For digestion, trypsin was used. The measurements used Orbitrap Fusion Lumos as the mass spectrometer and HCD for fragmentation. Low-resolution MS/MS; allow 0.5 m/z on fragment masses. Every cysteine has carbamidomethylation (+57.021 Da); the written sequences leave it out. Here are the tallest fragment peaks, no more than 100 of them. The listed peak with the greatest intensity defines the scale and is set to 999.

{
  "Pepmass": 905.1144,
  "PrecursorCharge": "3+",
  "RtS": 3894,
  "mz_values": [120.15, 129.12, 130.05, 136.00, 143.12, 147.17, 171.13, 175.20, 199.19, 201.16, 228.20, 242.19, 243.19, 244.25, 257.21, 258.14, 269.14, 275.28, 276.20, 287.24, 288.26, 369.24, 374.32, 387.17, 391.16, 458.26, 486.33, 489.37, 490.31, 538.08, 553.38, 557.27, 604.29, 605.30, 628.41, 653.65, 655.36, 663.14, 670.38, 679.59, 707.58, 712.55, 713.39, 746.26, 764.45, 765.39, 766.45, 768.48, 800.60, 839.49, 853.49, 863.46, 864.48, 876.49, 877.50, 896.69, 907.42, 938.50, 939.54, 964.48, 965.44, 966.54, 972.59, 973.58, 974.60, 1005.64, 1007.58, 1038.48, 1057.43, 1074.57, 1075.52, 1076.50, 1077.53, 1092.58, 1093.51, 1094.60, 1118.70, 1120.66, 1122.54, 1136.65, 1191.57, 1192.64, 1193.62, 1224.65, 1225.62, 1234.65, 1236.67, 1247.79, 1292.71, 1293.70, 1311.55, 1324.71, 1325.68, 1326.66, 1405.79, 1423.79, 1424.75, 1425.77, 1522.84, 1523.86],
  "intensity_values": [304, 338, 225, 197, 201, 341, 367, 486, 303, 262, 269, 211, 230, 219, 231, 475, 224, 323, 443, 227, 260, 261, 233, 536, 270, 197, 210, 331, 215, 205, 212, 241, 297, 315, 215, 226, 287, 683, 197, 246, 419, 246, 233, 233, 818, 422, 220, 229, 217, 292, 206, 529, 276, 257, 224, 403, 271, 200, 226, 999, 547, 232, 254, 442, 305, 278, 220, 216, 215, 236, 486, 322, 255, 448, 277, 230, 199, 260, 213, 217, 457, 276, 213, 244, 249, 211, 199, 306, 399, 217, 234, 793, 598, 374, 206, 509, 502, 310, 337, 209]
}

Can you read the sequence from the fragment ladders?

Precursor m/z = 905.1144, charge = 3+, neutral mass = 2712.321 Da.

For the y series, read from the C-terminus and start from water plus a proton (19.018):
y1 147.17: +128.15 = K/Q
y2 275.28: +128.11 = K/Q
y3 374.32: +99.04 = V
y4 489.37: +115.05 = D
y5 604.29: +114.92 = D
y6 764.45: +160.16 = C(+57.02)
y7 863.46: +99.01 = V
y8 964.48: +101.02 = T
y9 1092.58: +128.10 = K/Q
y10 1191.57: +98.99 = V
Gap from the last y ion to MH+: 1521.76 = an unresolved gap

b ions in order from the N-terminus, measured from a proton (1.007):
b2 171.13: +170.12 = tentatively A + V, or G + L/I, order unknown
b4 387.17: +216.04 = tentatively D + T, or E + S, order unknown
b5 486.33: +99.16 = V
b6 557.27: +70.94 = A
b7 670.38: +113.11 = L/I
b 1122.54: +452.16 = an unresolved gap
b 1324.71: +202.17 = tentatively A + M, or D + S, or T + T, order unknown
b 1423.79: +99.08 = V
b 1522.84: +99.05 = V

From these steps alone: [gap 170.12][gap 216.04]VAL[gap 452.16][gap 202.17]VVV(K/Q)TVCDDV(K/Q)(K/Q). Any L could be I.

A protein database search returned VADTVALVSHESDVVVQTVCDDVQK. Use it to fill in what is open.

170.12 Da is VA, whose residues add up to 170.106.
216.04 Da is DT, whose residues add up to 216.075.
452.16 Da is VSHE, whose residues add up to 452.202.
202.17 Da is SD, whose residues add up to 202.059.
Peptide mass: 2712.328 Da (calculated).

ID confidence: very strong, 99%
Identified fragments: 129.12 y1-H2O, 143.12 a2, 147.17 y1, 171.13 b2, 257.21 y2-H2O, 258.14 a3, 275.28 y2, 369.24 b4-H2O, 374.32 y3, 387.17 b4, 486.33 b5, 489.37 y4, 557.27 b6, 604.29 y5, 605.30 b12++, 663.14 b13++, 670.38 b7, 712.55 b14++, 764.45 y6, 765.39 y6 M+1, 863.46 y7, 864.48 y7 M+1, 964.48 y8, 965.44 y8 M+1, 1074.57 y9-H2O, 1092.58 y9, 1093.51 y9 M+1, 1122.54 b11, 1191.57 y10, 1192.64 y10 M+1, 1324.71 b13, 1325.68 b13 M+1, 1405.79 b14-H2O, 1423.79 b14, 1424.75 b14 M+1, 1522.84 b15, 1523.86 b15 M+1